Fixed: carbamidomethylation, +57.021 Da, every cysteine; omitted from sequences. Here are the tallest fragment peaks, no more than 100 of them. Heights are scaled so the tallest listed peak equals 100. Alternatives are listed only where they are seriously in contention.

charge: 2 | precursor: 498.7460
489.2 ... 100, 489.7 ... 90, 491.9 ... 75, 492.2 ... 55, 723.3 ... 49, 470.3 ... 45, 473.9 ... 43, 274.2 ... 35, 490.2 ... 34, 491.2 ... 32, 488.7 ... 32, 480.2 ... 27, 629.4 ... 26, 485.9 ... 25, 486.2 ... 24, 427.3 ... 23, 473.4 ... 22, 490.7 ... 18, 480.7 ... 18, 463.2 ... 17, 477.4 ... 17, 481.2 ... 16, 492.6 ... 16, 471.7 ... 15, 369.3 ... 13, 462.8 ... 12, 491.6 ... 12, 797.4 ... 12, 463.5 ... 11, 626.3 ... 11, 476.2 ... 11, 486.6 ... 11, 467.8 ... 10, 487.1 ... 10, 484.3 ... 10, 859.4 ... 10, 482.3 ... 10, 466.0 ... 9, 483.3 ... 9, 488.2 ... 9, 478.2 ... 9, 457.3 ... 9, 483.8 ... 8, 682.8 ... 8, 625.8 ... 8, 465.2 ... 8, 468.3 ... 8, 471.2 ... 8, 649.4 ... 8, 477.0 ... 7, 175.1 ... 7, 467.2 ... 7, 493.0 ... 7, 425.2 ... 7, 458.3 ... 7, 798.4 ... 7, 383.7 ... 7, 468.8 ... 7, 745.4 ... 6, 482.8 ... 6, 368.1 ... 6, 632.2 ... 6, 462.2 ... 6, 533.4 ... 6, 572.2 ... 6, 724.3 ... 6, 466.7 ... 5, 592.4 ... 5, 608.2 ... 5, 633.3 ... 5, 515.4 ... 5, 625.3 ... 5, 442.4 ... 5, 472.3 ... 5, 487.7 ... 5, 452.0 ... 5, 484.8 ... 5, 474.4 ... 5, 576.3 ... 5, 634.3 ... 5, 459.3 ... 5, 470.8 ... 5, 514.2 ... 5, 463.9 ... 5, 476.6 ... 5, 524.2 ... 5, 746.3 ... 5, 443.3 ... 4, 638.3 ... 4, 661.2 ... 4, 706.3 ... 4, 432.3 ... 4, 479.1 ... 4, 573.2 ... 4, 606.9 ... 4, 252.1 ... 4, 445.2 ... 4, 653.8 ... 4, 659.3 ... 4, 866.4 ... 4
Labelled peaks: 175.1 is y1, 274.2 is y2, 632.2 is y5, 745.4 is y6, 859.4 is y7, 252.1 is b2, 608.2 is b5, 723.3 is b6, 486.2 is y4-H2O, 476.2 is b4-NH3, 706.3 is b6-NH3, 489.7 is precursor-H2O^2, 724.3 is b6 13C
Call: HNLQDDVR 0.98
PTMs: none | Chemical formula: C40H65N15O15 | Mass error: -1.0 ppm | Cleavages seen: 6 of 7 | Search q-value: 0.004 | Neutral mass: 995.477 Da

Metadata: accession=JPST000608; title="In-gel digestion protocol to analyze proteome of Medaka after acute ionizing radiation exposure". The peptides result from digestion with trypsin. Expect fragment mass errors of up to 0.5 m/z.